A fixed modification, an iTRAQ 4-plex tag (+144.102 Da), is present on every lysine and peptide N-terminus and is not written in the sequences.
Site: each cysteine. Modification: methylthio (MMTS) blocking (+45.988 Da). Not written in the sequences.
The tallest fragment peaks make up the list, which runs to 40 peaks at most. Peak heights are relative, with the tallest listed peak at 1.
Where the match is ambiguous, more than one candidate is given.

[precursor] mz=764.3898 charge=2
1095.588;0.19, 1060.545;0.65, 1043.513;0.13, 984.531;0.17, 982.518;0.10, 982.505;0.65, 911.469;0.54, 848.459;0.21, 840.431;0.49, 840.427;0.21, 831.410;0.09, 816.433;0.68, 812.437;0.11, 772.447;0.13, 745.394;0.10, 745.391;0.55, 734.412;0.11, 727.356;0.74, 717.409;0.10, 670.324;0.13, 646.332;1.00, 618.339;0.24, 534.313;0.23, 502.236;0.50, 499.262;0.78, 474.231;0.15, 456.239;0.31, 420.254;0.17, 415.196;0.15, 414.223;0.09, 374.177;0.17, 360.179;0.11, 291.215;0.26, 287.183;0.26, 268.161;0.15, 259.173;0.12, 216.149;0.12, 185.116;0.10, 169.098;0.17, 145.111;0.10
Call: NDQPAGLAAIVEAD (prob. 0.99)
PTMs: only the fixed ones
Theoretical neutral mass: 1526.7698 Da
Precursor error: -3.1 ppm
Matched intensity: 25%
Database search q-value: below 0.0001
Protein: Ribosome hibernation promoting factor (raiA, A0A2W1K2K3)
Location: 100-113
Species: Acidithiobacillus ferrooxidans
Neutral mass: 1526.765 Da
Labelled peaks: 374.177: b2+, 502.236: b3+, 670.324: b5+, 840.431: b7+, 911.469: b8+, 982.505: b9+, 1095.588: b10+, 812.437: a7+

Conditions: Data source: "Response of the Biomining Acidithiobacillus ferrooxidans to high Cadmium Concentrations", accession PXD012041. Material from Acidithiobacillus ferrooxidans ATCC 53993 was analysed. Sample conditions: strain: ATCC 53993; material: cells; itraq mix: control (114), adapted to 100 mM CdSO4 (115), 60 min shock in 75 mM CdSO4 (116). The enzyme used for digestion was trypsin. The instrument in this experiment was TripleTOF 5600.